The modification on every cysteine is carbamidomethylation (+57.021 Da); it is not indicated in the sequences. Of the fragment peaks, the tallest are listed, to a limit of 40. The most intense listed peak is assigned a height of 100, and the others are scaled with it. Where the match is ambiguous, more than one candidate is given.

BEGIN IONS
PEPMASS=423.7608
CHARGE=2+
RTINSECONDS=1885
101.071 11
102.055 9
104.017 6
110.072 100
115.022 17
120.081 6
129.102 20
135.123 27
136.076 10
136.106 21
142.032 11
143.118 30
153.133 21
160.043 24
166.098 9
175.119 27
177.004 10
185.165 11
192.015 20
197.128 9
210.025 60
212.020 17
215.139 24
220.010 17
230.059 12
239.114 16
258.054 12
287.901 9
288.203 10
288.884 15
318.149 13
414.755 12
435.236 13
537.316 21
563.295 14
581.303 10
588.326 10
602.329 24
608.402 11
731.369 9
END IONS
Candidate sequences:
1. HTLTQIK[Label:13C(6)] - strong
Mods: a heavy SILAC label on K7 | Chemical formula: C31[13C]6H65N11O11 | Calculated mass: 845.5066 Da | Precursor mass error: +0.5 ppm | Explained intensity: 35% | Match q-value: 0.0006 | Taxon: Mus musculus | Observed mass: 845.507 Da
Explained peaks:
mz,ion
153.133,y1
608.402,y5
239.114,b2
581.303,b5
135.123,y1-H2O
136.106,y1-NH3
435.236,b4-H2O
563.295,b5-H2O
414.755,parent-H2O++
101.071,immonium Q
110.072,immonium H

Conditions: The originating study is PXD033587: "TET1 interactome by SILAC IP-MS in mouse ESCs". Sample: Mus musculus. Sample details: material: embryonic stem cells; silac mix: Tet1 FLAG IP (light) vs empty vector IP (heavy). Protease for the digest: trypsin. Peptides were fragmented with HCD and the spectra were recorded on LTQ Orbitrap Velos.